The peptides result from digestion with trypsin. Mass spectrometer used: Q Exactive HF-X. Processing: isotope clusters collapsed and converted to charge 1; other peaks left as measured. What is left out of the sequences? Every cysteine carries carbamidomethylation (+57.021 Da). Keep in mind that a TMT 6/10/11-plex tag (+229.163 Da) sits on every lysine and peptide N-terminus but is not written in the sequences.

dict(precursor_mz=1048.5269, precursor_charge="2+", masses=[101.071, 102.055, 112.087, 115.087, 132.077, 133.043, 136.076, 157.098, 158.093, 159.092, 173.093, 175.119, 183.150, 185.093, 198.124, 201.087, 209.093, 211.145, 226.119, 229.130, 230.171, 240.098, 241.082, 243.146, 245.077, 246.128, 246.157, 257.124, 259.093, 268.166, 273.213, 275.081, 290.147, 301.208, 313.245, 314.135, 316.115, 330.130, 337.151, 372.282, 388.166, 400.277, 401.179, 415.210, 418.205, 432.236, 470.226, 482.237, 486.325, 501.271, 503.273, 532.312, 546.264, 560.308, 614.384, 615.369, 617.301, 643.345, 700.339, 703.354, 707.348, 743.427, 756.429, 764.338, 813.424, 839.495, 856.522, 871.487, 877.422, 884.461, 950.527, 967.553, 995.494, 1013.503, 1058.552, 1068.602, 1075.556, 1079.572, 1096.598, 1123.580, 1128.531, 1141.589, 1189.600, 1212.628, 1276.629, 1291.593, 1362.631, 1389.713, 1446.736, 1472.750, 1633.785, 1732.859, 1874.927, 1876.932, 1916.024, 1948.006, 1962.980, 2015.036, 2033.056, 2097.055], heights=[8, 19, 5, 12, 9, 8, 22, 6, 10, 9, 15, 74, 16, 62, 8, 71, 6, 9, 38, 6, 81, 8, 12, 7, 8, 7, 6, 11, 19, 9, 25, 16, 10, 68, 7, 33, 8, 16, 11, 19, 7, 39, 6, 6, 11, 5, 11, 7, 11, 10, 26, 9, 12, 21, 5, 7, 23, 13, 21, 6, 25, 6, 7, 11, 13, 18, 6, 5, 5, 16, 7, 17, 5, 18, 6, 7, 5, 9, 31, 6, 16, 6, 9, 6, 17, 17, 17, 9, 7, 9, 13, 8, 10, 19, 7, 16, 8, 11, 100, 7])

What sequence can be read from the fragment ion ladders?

The precursor ion at m/z 1048.5269 carries charge 2+, so its neutral mass is 2095.039 Da.

Stepping through the y ions from the C-terminus, beginning from water plus a proton (19.018):
y1 175.119: +156.101 = R
y2 246.157: +71.038 = A
y3 432.236: +186.079 = W
y4 503.273: +71.037 = A
y6 703.354: +200.081 = maybe A + E; order not shown
y(n) 1075.556: +372.202 = residues not identified by this step
y(n) 1189.600: +114.044 = N
y(n) 1276.629: +87.029 = S
y(n) 1389.713: +113.084 = L/I
Intact peptide (MH+) less the final y ion: 706.33 = residues not identified by this step

Here is the b series, read from the N-terminus and starting from a proton (1.007):
b1 301.208: +300.201 = A with the terminal +229.16
b2 400.277: +99.069 = V
b3 560.308: +160.031 = C(+57.02)
b4 707.348: +147.040 = M(+15.99)

Combined: AVCM[+15.9949]LSN[372.202][200.081]AWAR. These steps give only the mass of each gap. L stands for leucine or isoleucine, which have the same mass.

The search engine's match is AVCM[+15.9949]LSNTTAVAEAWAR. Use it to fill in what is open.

Gap 372.202 -> TTAV (372.201)
Gap 200.081 -> AE (200.080)
Whole peptide: calculated 2095.039 Da, measured 2095.039.

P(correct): 0.99
Peaks accounted for: 175.119 y1 | 246.157 y2 | 432.236 y3 | 503.273 y4 | 703.354 y6 | 1075.556 y10 | 1189.600 y11 | 1276.629 y12 | 1389.713 y13 | 301.208 b1 | 400.277 b2 | 560.308 b3 | 707.348 b4 | 158.093 y1-NH3 | 229.130 y2-NH3 | 415.210 y3-NH3 | 1472.750 y14-CH4SO | 643.345 b4-CH4SO | 756.429 b5-CH4SO | 1058.552 b8-CH4SO | 1446.736 b12-H2O | 273.213 a1 | 372.282 a2 | 532.312 a3 | 102.055 imm E | 112.087 imm R-NH3 | 133.043 imm C(cam) | 159.092 imm W | 230.171 whole tag